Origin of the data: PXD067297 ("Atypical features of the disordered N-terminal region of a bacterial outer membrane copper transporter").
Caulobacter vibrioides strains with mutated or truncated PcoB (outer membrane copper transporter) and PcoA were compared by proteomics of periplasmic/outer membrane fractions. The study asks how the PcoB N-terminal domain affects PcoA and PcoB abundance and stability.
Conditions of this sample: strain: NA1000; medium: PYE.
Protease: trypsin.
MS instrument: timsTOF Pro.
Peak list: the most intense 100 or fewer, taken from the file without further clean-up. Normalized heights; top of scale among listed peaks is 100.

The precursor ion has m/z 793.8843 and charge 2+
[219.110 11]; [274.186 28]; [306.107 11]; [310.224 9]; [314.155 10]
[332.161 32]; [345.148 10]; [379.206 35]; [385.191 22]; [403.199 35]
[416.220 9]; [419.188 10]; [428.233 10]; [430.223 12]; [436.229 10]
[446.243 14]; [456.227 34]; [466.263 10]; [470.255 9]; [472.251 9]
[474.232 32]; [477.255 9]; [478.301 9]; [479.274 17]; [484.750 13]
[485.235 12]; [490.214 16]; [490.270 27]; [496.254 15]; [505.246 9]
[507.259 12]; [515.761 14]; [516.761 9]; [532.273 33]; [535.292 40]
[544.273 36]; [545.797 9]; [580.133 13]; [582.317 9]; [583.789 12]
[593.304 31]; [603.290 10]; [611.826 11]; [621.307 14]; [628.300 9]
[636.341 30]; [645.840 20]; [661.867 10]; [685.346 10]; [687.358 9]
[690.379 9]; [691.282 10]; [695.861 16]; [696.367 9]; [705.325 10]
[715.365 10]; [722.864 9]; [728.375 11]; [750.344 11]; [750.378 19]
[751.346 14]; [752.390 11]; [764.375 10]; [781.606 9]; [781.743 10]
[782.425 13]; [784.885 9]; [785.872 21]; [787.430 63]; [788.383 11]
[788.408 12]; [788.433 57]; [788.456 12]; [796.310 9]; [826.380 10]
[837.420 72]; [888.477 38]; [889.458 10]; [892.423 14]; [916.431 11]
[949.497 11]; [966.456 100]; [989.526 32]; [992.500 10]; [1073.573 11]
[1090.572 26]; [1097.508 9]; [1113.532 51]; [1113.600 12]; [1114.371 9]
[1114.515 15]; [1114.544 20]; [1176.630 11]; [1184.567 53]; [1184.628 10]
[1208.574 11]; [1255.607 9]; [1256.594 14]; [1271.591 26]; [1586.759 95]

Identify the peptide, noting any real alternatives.
MSLAAFQ[Deamidated]SNTGVGFR, 99%

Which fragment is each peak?
y3 (379.206); y5 (535.292); y6 (636.341); y7 (750.378); y8 (837.420); y9 (966.456); y10 (1113.532); y11 (1184.567); y12 (1255.607); y12^2 (628.300); y14^2 (728.375); b3 (332.161); b4 (403.199); b5 (474.232); b6 (621.307); b7 (750.344); b12 (1208.574); y11-H2O^2 (583.789); b3-H2O (314.155); b4-H2O (385.191); b5-H2O (456.227); b6-H2O (603.290); a5 (446.243); a6 (593.304); p-H2O^2 (784.885); p (1586.759); internal AAFQ[Deamidated] (419.188)

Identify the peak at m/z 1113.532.
The annotation at m/z 1113.532 is y10, which stands for the last 10 residues (FQSNTGVGFR), charge 1+.

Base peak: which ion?
You are looking at y9 at m/z 966.456, which corresponds to the last 9 residues (QSNTGVGFR), charge 1+.